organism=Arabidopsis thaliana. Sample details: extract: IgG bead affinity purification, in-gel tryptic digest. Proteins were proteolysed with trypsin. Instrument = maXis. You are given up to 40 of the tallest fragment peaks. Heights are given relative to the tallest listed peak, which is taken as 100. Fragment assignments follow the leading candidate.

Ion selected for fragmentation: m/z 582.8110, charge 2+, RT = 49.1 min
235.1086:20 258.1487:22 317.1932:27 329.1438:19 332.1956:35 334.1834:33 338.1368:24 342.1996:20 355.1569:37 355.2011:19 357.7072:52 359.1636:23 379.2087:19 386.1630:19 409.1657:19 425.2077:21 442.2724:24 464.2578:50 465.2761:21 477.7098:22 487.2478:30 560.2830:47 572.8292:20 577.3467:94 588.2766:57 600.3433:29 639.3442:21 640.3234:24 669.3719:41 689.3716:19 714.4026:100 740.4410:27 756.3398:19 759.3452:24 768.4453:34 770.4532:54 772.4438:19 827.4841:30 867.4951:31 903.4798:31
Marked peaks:
317.19	y3
332.20	internal-LFA
338.14	b3
357.71	y6^2+
464.26	y4
487.25	b9-NH3^2+
560.28	a5
577.35	y5
588.28	b5
714.40	y6
827.48	y7
Interpretation: [Gln->pyro-Glu]-QPEIHLFAAR (secure, 99%)
PTMs: cyclisation to pyroglutamate on the N-terminus
Chemical formula: C54H81N15O14
Error: -1.1 ppm
Cleavages seen: 5 of 9
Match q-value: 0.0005
Neutral mass: 1163.607 Da
Residues whose order the peaks leave open: Q1-E3, A8-R10